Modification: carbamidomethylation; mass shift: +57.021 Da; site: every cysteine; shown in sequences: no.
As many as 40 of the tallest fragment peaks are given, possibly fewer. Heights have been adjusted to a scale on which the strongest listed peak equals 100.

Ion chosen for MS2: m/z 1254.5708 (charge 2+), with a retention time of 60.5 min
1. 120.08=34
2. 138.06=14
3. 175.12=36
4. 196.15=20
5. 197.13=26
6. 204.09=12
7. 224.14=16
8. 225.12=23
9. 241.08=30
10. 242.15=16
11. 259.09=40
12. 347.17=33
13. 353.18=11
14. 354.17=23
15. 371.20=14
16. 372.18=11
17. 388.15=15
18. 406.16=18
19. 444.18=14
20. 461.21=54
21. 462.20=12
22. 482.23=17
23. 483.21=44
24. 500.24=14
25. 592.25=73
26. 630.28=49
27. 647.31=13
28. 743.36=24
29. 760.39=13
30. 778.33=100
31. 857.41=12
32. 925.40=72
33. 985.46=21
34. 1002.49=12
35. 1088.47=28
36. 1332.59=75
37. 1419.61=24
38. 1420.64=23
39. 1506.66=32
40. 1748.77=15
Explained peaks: 175.12 -> y1, 347.17 -> y3, 461.21 -> y4, 592.25 -> y5, 778.33 -> y6, 925.40 -> y7, 1088.47 -> y8, 1332.59 -> y10, 1419.61 -> y11, 1506.66 -> y12, 1748.77 -> y14, 242.15 -> b2, 371.20 -> b3, 500.24 -> b4, 647.31 -> b5, 760.39 -> b6, 1002.49 -> b8, 444.18 -> y4-NH3, 224.14 -> b2-H2O, 225.12 -> b2-NH3, 353.18 -> b3-H2O, 354.17 -> b3-NH3, 482.23 -> b4-H2O, 483.21 -> b4-NH3, 630.28 -> b5-NH3, 743.36 -> b6-NH3, 857.41 -> b7-NH3, 985.46 -> b8-NH3, 241.08 -> internal EE-H2O, 259.09 -> internal EE, 388.15 -> internal EEF-H2O, 406.16 -> internal EEF, 120.08 -> Imm-F
Potential peptides:
1) QLEEFLNQSSPFYFWMNGDR (very strong, 99%)
Modifications: none | Calculated monoisotopic mass: 2507.1216 Da | Precursor mass error: +2.2 ppm | Bonds covered: 15 of 19 | Protein: Clusterin (CLU, P10909) | Location: 139-158 | Species: Homo sapiens | Observed mass: 2507.127 Da | Order not fixed by the main ion series: Q1-L2, N7-Q8, P11-F12, G18-D19

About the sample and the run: Biological source: Homo sapiens. The peptides come from proteins digested with trypsin. Ions fragmented via HCD.